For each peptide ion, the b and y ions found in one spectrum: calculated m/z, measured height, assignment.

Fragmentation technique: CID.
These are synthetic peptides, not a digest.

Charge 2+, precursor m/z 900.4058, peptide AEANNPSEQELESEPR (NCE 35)
> 272.124 | 15 b3
> 272.172 | 15 y2
> 386.167 | 2 b4
> 401.214 | 7 y3
> 488.246 | 24 y4
> 494.241 | 1 y8++
> 500.210 | 11 b5
> 558.762 | 1 y9++
> 597.263 | 1 b6
> 602.278 | 1 y10++
> 617.289 | 25 y5
> 650.804 | 11 y11++
> 684.295 | 2 b7
> 707.826 | 6 y12++
> 730.373 | 17 y6
> 764.847 | 7 y13++
> 800.366 | 21 y14++
> 813.337 | 7 b8
> 859.416 | 16 y7
> 864.887 | 1 y15++
> 941.396 | 4 b9
> 987.474 | 28 y8
> 1070.438 | 6 b10
> 1116.517 | 10 y9
> 1183.523 | 11 b11
> 1203.549 | 10 y10
> 1300.602 | 100 y11
> 1312.565 | 13 b12
> 1399.597 | 6 b13
> 1414.645 | 12 y12
> 1528.640 | 15 b14
> 1528.687 | 15 y13
> 1599.724 | 1 y14
> 1625.693 | 1 b15

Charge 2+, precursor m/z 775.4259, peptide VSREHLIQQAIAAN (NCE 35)
> 275.135 | 1 y3
> 343.209 | 1 b3
> 388.219 | 2 y4
> 418.243 | 1 b7++
> 459.256 | 1 y5
> 472.251 | 2 b4
> 482.272 | 2 b8++
> 546.301 | 8 b9++
> 581.820 | 66 b10++
> 587.315 | 3 y6
> 604.325 | 1 y11++
> 609.310 | 6 b5
> 638.362 | 44 b11++
> 673.881 | 88 b12++
> 709.399 | 100 b13++
> 715.373 | 7 y7
> 722.394 | 13 b6
> 725.892 | 1 y13++
> 828.457 | 2 y8
> 835.478 | 28 b7
> 941.541 | 1 y9
> 963.537 | 12 b8
> 1078.600 | 1 y10
> 1091.596 | 7 b9
> 1162.633 | 8 b10
> 1207.643 | 1 y11
> 1275.717 | 9 b11
> 1346.754 | 1 b12
> 1363.744 | 1 y12
> 1417.791 | 1 b13
> 1450.776 | 1 y13

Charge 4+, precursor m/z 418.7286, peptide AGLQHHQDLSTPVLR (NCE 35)
> 129.066 | 2 b2
> 144.605 | 1 y2++
> 175.119 | 2 y1
> 194.139 | 1 y3++
> 215.447 | 1 b6+++
> 242.666 | 100 y4++
> 254.137 | 1 b5++
> 258.133 | 1 b7+++
> 288.203 | 30 y2
> 293.190 | 3 y5++
> 296.475 | 1 b8+++
> 322.667 | 1 b6++
> 334.170 | 1 b9+++
> 363.181 | 1 b10+++
> 370.208 | 1 b4
> 386.696 | 1 b7++
> 387.271 | 23 y3
> 389.216 | 3 y10+++
> 396.863 | 3 b11+++
> 429.214 | 9 b12+++
> 444.210 | 1 b8++
> 462.237 | 11 b13+++
> 477.588 | 1 y12+++
> 484.324 | 43 y4
> 500.752 | 7 b9++
> 507.267 | 2 b5
> 514.790 | 1 y9++
> 515.283 | 2 y13+++
> 534.290 | 4 y14+++
> 544.268 | 12 b10++
> 583.320 | 1 y10++
> 594.791 | 60 b11++
> 643.318 | 2 b12++
> 644.326 | 1 b6
> 672.404 | 1 y6
> 692.852 | 2 b13++
> 772.385 | 1 b7
> 772.421 | 1 y13++
> 785.488 | 1 y7
> 887.412 | 1 b8
> 1000.496 | 1 b9

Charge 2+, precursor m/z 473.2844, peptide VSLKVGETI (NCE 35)
> 187.108 | 32 b2
> 233.150 | 40 y2
> 264.181 | 1 b5++
> 292.692 | 1 b6++
> 300.192 | 3 b3
> 357.213 | 1 b7++
> 362.192 | 3 y3
> 380.234 | 10 y7++
> 407.737 | 26 b8++
> 419.214 | 6 y4
> 423.750 | 10 y8++
> 428.287 | 14 b4
> 518.282 | 22 y5
> 527.355 | 16 b5
> 584.377 | 9 b6
> 646.377 | 36 y6
> 713.419 | 45 b7
> 759.461 | 100 y7
> 814.467 | 37 b8
> 846.493 | 29 y8